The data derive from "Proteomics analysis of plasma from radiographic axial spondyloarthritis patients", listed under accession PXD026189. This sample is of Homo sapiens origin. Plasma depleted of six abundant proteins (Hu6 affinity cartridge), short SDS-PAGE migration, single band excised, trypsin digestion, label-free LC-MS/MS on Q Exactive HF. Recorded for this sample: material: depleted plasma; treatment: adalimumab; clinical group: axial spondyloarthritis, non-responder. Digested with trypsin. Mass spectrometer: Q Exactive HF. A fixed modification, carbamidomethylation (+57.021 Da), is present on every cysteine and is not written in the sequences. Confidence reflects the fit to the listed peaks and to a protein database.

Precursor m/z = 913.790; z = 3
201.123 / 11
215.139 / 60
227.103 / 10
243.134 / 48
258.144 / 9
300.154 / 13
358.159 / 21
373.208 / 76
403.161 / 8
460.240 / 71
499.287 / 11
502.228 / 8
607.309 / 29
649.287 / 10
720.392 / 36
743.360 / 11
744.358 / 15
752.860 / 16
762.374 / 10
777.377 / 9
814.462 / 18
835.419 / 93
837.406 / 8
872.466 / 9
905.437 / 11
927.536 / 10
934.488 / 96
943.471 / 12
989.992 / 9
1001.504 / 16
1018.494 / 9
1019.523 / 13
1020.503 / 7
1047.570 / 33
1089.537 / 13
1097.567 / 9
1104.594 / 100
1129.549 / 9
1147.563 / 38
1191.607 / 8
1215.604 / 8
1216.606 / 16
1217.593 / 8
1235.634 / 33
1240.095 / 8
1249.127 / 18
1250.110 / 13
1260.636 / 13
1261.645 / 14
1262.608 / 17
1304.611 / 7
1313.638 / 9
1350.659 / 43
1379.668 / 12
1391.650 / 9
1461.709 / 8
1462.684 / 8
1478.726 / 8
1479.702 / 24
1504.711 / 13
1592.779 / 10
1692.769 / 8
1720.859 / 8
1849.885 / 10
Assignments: 373.208 -> y3; 460.240 -> y4; 607.309 -> y5; 720.392 -> y6; 835.419 -> y7; 934.488 -> y8; 1047.570 -> y9; 1104.594 -> y10; 1235.634 -> y11; 1350.659 -> y12; 1479.702 -> y13; 1592.779 -> y14; 1720.859 -> y15; 1849.885 -> y16; 1191.607 -> y21++; 1249.127 -> y22++; 1313.638 -> y23++; 243.134 -> b2; 358.159 -> b3; 649.287 -> b6; 762.374 -> b7; 1147.563 -> b10; 1260.636 -> b11; 1504.711 -> b13; 752.860 -> b13++; 1692.769 -> b15; 258.144 -> y2-H2O; 1461.709 -> y13-H2O; 1462.684 -> y13-NH3; 1240.095 -> y22-H2O++; 1304.611 -> y23-H2O++; 744.358 -> b7-H2O; 1001.504 -> b9-H2O; 1129.549 -> b10-H2O; 215.139 -> a2; 201.123 -> int SL; 227.103 -> int PE; 499.287 -> int LKEQ; 1261.645 -> b11 isotope
Best candidate: IEDGFSLKEQLQ[Deamidated]DMGLVDLFSPEK (99%)
Modifications: deamidation on Q12; Bonds covered: 19 of 23; Stretches of unproven order: G4-S6, P22-K24